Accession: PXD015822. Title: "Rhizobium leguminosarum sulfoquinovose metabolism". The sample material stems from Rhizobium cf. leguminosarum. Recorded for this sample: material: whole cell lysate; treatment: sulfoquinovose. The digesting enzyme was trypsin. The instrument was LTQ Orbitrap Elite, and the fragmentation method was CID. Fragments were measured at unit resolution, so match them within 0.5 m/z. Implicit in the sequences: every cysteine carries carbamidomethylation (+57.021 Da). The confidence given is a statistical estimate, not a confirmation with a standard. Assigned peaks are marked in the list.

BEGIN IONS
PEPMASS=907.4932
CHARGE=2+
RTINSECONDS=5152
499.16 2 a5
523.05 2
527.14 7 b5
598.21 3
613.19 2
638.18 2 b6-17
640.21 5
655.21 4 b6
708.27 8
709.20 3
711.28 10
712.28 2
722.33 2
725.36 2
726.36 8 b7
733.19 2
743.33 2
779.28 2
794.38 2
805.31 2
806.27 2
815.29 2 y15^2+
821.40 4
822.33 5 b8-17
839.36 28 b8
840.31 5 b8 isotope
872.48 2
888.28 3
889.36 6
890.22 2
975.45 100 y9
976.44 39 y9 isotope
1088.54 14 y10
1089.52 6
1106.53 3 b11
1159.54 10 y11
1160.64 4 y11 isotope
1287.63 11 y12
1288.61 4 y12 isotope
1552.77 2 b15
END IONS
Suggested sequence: LAQDVQAIPGIEFAVSR (0.85); alternatively LAQDVQAIPGVEFAISR (0.10)
More than one peptide fits the precursor and some of the fragments.
PTMs: none | Precursor mass error: -0.9 ppm | Share of listed intensity explained: 77% | Bonds covered: 7 of 16 | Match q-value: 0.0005